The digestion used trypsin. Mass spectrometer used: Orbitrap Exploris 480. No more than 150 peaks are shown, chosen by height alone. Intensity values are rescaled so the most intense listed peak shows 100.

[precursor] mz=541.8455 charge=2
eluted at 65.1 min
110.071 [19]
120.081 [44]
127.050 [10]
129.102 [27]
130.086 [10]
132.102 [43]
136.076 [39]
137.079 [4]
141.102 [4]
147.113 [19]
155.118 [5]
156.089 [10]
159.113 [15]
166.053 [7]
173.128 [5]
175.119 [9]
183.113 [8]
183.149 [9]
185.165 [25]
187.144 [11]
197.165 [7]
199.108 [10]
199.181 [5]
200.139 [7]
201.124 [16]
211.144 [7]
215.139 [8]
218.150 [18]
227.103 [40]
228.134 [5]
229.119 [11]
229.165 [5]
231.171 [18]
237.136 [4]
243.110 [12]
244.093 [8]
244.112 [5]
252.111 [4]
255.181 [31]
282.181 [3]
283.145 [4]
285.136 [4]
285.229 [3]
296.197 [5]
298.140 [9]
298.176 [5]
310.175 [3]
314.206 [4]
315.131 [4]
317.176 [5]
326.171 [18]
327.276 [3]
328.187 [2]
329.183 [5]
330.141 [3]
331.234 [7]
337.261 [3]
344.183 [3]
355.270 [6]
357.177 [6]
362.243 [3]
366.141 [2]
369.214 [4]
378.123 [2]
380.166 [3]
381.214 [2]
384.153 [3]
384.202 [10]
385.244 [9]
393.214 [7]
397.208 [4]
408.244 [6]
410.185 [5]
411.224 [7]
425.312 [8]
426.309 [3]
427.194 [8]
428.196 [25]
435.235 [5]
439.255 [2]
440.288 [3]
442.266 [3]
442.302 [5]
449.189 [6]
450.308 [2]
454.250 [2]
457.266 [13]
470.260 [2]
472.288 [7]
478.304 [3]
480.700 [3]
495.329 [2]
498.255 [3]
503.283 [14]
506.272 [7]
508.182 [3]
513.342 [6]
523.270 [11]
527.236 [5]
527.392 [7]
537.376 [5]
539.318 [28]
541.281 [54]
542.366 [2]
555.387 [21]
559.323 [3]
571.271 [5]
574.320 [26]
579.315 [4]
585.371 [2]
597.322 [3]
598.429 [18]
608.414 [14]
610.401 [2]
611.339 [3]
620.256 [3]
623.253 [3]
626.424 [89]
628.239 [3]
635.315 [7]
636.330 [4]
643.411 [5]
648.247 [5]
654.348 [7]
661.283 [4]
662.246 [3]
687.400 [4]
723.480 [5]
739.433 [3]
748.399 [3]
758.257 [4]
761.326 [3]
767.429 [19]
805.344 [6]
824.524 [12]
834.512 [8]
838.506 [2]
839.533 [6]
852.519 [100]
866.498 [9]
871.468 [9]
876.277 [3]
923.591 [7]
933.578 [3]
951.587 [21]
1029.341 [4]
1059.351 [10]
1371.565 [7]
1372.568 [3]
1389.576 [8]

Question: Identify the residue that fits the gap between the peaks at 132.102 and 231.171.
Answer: Observed 99.069, residue mass 99.068, matched to valine (V).

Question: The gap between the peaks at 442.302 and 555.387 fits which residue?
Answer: The gap amounts to 113.085; the matching residue is leucine or isoleucine (L/I) at residue mass 113.084.

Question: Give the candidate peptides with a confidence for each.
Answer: KIISLAPEVI (0.98)

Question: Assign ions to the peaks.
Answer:
- y1, 132.10
- y2, 231.17
- internal LAP, 282.18
- internal IIS-H2O, 296.20
- internal APE, 298.14
- internal IIS, 314.21
- internal PEV, 326.17
- a3, 327.28
- b3-H2O, 337.26
- b3, 355.27
- b7++, 362.24
- internal SLAP, 369.21
- internal ISLA, 385.24
- internal APEV, 397.21
- internal LAPE, 411.22
- y4-H2O, 439.26
- b4, 442.30
- y4, 457.27
- a5, 527.39
- b5-H2O, 537.38
- b5, 555.39
- a6, 598.43
- b6-H2O, 608.41
- b6, 626.42
- b7, 723.48
- a8, 824.52
- b8-H2O, 834.51
- b8, 852.52
- a9, 923.59
- b9-H2O, 933.58
- b9, 951.59

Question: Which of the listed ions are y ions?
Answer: y1, y2 and y4.